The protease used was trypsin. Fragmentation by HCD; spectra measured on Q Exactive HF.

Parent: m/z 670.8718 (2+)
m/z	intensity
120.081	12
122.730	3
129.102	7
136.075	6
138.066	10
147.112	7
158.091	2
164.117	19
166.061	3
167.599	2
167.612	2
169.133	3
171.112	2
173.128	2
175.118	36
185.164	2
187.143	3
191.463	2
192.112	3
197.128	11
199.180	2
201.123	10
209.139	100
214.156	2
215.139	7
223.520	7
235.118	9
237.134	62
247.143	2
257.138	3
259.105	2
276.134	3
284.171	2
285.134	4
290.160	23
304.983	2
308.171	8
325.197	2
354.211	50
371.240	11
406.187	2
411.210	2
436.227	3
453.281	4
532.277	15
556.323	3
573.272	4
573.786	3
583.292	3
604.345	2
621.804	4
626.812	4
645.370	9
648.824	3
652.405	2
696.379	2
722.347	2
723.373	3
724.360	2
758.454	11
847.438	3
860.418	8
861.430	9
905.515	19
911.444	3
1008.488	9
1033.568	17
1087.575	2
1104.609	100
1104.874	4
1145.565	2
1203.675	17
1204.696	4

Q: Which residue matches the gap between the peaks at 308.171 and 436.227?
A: Delta = 128.056; match: glutamine (Q) (residue mass 128.059).

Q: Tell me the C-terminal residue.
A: It is arginine (R).

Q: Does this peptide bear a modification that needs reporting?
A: The answer is no.

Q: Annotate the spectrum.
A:
120.081: immonium F
158.091: y1-NH3
171.112: internal VA
175.118: y1
209.139: a2
237.134: b2
276.134: internal QF
290.160: b3-H2O
308.171: b3
436.227: b4
532.277: y5
583.292: b5
645.370: y6
696.379: b6
758.454: y7
905.515: y8
1033.568: y9
1087.575: y10-NH3
1104.609: y10
1203.675: y11

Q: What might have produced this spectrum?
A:
#1 HVAQFLIGTAQR [99%]